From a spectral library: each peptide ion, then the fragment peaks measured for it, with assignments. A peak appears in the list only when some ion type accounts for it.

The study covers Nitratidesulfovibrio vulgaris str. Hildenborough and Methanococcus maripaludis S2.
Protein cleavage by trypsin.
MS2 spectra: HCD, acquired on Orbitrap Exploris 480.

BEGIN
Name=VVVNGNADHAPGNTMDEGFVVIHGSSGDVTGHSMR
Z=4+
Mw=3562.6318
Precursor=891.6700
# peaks
(110.072,8) [H immonium]
(171.150,100) [a2]
(175.120,5) [y1]
(199.145,82) [b2]
(214.119,5) [int VN]
(298.214,10) [b3]
(587.273,4) [y5]
(595.768,4) [y12 2+]
(664.296,28) [y13 2+]
(673.830,4) [b14 2+]
(688.321,6) [y6]
(720.839,12) [y14 2+]
(770.375,13) [y15 2+]
(787.392,8) [y7]
(819.909,10) [y16 2+]
(863.069,10) [y25 3+]
(906.444,4) [b9]
(921.956,18) [y18 2+]
(932.436,7) [y27 3+]
(959.441,5) [y9]
(977.480,11) [b10]
(986.477,14) [y19 2+]
(1032.470,5) [y30 3+]
(1043.992,30) [y20 2+]
(1046.475,7) [y10]
(1051.478,18) [y31 3+]
(1089.494,40) [y32 3+]
(1109.512,14) [y21 2+]
(1122.515,67) [y33 3+]
(1133.510,7) [y11]
(1155.539,6) [y34 3+]
(1190.527,27) [y12]
(1285.577,6) [y25-NH3 2+]
(1294.100,40) [y25 2+]
(1327.586,21) [y13]
(1329.616,11) [y26 2+]
(1440.673,8) [y14]
END
Assignment confidence: high

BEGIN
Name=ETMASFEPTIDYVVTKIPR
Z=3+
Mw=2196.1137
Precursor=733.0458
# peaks
(102.055,11) [a1]
(104.053,30) [M immonium]
(120.081,31) [F immonium]
(136.076,21) [Y immonium]
(171.113,43) [int PT-CO]
(175.120,14) [y1]
(199.108,11) [int PT]
(201.124,13) [int VT]
(207.113,13) [int SF-CO]
(213.088,20) [b2-H2O]
(231.098,15) [b2]
(235.108,11) [int SF]
(272.173,18) [y2]
(344.128,35) [b3-H2O]
(385.260,12) [y3]
(415.164,11) [b4-H2O]
(427.221,11) [int PTID]
(614.403,19) [y5]
(701.413,100) [y12 2+]
(713.470,24) [y6]
(756.929,20) [y13-H2O 2+]
(765.934,16) [y13 2+]
(839.470,12) [y14 2+]
(882.985,22) [y15 2+]
(918.499,12) [y16 2+]
(919.009,17) [y16 2+ 13C]
(975.608,21) [y8]
(1090.630,32) [y9]
(1401.816,31) [y12]
END
Assignment confidence: high

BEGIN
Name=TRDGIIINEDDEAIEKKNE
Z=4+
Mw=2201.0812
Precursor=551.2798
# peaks
(102.055,5) [E immonium]
(228.135,10) [int IN]
(244.094,9) [y2-H2O]
(245.076,7) [y2-NH3]
(262.105,7) [y2]
(390.199,9) [y3]
(430.209,10) [b4]
(515.296,20) [a5]
(518.296,11) [y4]
(538.266,7) [y9 2+]
(543.290,91) [b5]
(595.783,12) [y10 2+]
(628.379,28) [a6]
(647.339,15) [y5]
(651.297,7) [y11-H2O 2+]
(656.374,100) [b6]
(660.303,18) [y11 2+]
(708.812,20) [y12-NH3 2+]
(717.325,53) [y12 2+]
(760.422,10) [y6]
(765.354,7) [y13-NH3 2+]
(773.867,17) [y13 2+]
(831.459,9) [y7]
(960.503,6) [y8]
(1075.534,5) [y9]
(1190.557,6) [y10]
END
Assignment confidence: high